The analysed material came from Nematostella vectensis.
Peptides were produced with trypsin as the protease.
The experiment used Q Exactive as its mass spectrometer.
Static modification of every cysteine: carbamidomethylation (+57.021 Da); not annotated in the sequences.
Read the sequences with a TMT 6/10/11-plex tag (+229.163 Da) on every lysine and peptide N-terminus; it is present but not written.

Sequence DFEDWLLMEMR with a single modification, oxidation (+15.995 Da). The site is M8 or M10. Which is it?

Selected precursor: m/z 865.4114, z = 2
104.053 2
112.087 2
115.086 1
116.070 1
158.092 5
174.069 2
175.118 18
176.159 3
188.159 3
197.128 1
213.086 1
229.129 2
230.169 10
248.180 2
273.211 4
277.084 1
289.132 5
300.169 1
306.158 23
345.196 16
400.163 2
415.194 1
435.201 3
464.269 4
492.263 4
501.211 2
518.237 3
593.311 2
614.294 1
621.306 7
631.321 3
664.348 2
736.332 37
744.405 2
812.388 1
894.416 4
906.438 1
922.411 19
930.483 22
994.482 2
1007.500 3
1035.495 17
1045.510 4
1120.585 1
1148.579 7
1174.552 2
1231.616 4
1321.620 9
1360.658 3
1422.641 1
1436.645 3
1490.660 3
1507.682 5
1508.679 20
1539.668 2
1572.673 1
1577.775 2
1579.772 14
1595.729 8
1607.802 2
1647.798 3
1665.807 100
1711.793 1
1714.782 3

The peptide is DFEDWLLM(ox)EMR; the site is M8. The ions y2 at 306.158 and y3 at 435.201 fit M8 and not M10.

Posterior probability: 99%
What each peak is: y1 at 175.118, y2 at 306.158, y3 at 435.201, y7 at 994.482, b1 at 345.196, b2 at 492.263, b3 at 621.306, b4 at 736.332, b5 at 922.411, b6 at 1035.495, b7 at 1148.579, y1-NH3 at 158.092, y2-NH3 at 289.132, y4-CH4SO at 518.237, y5-CH4SO at 631.321, y6-CH4SO at 744.405, y7-CH4SO at 930.483, y8-CH4SO at 1045.510, y9-CH4SO at 1174.552, y10-CH4SO at 1321.620, b8-CH4SO at 1231.616, b9-CH4SO at 1360.658, a2 at 464.269, a3 at 593.311, a5 at 894.416, a6 at 1007.500, a7 at 1120.585, int(DWL) at 415.194, imm. M at 104.053, imm. R-NH3 at 112.087, whole tag at 230.169